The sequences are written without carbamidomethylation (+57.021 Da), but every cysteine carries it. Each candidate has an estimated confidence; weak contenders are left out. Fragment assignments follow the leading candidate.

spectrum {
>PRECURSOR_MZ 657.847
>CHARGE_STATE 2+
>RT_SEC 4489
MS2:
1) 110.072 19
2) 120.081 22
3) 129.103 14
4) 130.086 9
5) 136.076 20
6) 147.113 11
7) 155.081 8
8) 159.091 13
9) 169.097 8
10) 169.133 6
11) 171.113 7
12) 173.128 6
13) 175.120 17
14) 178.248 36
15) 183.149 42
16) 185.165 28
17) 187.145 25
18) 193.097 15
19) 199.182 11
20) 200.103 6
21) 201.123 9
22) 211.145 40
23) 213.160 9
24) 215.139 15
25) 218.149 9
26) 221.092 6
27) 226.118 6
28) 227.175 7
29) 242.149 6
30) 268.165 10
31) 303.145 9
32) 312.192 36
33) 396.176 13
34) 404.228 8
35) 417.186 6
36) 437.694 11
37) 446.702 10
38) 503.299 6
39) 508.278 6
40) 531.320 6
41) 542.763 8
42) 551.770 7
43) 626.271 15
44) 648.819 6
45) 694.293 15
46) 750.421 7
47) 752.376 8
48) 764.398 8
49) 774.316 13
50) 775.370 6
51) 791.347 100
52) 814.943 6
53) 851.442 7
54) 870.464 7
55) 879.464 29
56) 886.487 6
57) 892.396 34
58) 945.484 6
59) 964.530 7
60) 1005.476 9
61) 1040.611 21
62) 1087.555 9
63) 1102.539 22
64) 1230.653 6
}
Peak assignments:
791.347 → y7
312.192 → internal PLT
892.396 → y8
185.165 → a2
1102.539 → y10
120.081 → immonium F
136.076 → immonium Y
110.072 → immonium H
626.271 → internal PGGYNH
694.293 → y6
396.176 → y7++
774.316 → y7-NH3
437.694 → y8-H2O++
446.702 → y8++
1005.476 → y9
213.160 → b2
303.145 → y2
542.763 → y10-H2O++
551.770 → y10++
417.186 → y3
Top candidate: VLPLTPGGYNHF, probability 99%
Mods: none
Monoisotopic mass: 1313.6768 Da
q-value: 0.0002
Observed mass: 1313.679 Da
Residues the ladder does not order: V1-L2, G7-Y9, H11-F12

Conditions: The biological source of the sample is Moorella thermoacetica ATCC 39073. Conditions of this sample: strain: ATCC 39073. The peptides result from digestion with trypsin. Fragmentation was carried out by HCD, with Orbitrap Fusion Lumos as the instrument.